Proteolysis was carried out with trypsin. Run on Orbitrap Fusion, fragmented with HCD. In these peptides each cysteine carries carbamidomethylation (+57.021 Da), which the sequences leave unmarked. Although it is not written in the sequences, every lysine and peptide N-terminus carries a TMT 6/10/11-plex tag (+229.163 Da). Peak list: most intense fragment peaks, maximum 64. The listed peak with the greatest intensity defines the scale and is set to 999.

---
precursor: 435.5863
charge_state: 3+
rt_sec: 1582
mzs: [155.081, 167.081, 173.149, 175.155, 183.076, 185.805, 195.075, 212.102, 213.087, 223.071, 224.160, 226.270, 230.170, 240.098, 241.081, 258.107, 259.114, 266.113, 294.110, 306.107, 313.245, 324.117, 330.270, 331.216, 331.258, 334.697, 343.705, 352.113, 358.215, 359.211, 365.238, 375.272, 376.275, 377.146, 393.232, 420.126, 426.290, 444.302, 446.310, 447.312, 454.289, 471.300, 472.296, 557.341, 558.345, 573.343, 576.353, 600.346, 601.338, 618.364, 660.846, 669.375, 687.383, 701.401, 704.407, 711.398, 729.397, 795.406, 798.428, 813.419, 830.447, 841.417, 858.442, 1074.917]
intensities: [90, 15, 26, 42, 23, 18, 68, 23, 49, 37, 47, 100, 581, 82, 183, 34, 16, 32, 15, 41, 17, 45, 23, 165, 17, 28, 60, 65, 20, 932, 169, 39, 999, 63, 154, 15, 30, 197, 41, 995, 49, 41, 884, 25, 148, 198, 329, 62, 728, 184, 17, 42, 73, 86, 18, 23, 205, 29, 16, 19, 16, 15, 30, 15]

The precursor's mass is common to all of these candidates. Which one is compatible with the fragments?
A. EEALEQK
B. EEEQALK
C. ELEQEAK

Option C.

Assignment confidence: 0.99
Annotation: y2++ (224.160), whole tag (230.170), EQ-H2O internal (240.098), EQ internal (258.107), a1 (331.216), y4-H2O++ (343.705), b1 (359.211), y1 (376.275), a2 (444.302), y2 (447.312), b2-H2O (454.289), b2 (472.296), y3-H2O (558.345), a3 (573.343), y3 (576.353), b3 (601.338), y4-NH3 (687.383), a4 (701.401), y4 (704.407), b4 (729.397), a5 (830.447), b5-NH3 (841.417), b5 (858.442)